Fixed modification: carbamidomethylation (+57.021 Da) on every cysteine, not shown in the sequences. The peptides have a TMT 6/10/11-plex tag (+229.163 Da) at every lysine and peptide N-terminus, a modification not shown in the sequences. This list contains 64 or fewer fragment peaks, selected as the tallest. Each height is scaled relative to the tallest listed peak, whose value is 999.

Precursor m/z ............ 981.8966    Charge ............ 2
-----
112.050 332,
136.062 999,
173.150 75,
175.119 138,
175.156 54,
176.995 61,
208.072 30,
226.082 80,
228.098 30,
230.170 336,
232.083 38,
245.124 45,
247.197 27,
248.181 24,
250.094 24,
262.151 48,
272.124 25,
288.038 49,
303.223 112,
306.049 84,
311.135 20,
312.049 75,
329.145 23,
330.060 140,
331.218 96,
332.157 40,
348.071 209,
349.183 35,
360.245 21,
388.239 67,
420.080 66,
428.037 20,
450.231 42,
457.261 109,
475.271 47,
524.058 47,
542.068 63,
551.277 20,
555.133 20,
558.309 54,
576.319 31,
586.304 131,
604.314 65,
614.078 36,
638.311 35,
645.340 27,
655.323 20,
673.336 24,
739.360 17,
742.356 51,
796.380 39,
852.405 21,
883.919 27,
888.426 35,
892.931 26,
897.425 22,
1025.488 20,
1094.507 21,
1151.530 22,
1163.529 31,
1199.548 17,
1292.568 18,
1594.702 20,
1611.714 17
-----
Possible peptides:
1. TGSES(ph)S(ph)QTGTSTTSSR (prob. 95%)
Chemical formula: C66[13C]4H122N21[15N]O39P2
Calculated mass: 1961.7819 Da
Backbone bonds with an ion: 14 of 15
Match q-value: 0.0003
Protein match: Eukaryotic translation initiation factor 4B (EIF4B, P23588)
Location: 420-435
Order not fixed by the main ion series: none
Ions assigned:
- tag ion, 230.17
- y1+, 175.12
- b4-H2O+, 586.30
- a1+, 303.22
- b3-H2O+, 457.26
- b1+, 331.22
- b2+, 388.24
- b4+, 604.31
- y2+, 262.15
- b3+, 475.27
- y2-NH3+, 245.12
- y4+, 450.23
- y3-NH3+, 332.16
- y8+, 796.38
- y3+, 349.18
- y6+, 638.31
- a4+, 576.32
- b5-H3PO4+, 673.34
- y9+, 897.43
- y11-H3PO4+, 1094.51
- a2+, 360.25
- y10+, 1025.49
- y5+, 551.28
- y7+, 739.36

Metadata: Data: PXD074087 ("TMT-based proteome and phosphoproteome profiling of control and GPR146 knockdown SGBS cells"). Biological source: Homo sapiens. The enzyme used for digestion was trypsin. For these measurements the instrument was Orbitrap Fusion Lumos and fragmentation was done by HCD.